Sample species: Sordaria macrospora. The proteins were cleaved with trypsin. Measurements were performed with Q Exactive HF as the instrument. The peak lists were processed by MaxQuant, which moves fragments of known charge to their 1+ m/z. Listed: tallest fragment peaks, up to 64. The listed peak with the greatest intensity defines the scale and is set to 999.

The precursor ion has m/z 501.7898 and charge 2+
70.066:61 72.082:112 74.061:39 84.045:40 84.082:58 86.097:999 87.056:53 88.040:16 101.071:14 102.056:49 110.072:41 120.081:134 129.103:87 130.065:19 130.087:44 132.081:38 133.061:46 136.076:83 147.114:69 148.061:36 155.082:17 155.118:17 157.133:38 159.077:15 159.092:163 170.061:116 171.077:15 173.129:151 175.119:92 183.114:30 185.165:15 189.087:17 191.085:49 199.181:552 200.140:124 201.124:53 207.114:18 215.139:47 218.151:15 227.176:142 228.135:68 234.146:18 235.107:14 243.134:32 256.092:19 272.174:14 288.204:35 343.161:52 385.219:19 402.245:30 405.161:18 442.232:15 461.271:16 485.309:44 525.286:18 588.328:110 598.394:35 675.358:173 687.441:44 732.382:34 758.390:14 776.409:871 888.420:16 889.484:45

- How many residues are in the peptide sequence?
  8 residues long.

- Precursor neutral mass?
  Subtract 1.00728 from the m/z and multiply the result by 2: 1001.565 Da.

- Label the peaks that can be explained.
  * 86.097 = Imm-L/I
* 776.409 = y6
* 199.181 = a2
* 675.358 = y5
* 159.092 = Imm-W
* 227.176 = b2
* 200.140 = int. NL-CO
* 588.328 = y4
* 175.119 = y1
* 228.135 = int. NL
* 87.056 = Imm-N
* 215.139 = int. IT
* 889.484 = y7
* 74.061 = Imm-T
* 288.204 = y2
* 402.245 = y3
* 385.219 = y3-NH3
* 189.087 = int. TS
* 171.077 = int. TS-H2O
* 758.390 = y6-H2O

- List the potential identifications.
  LITSWNLR - 0.99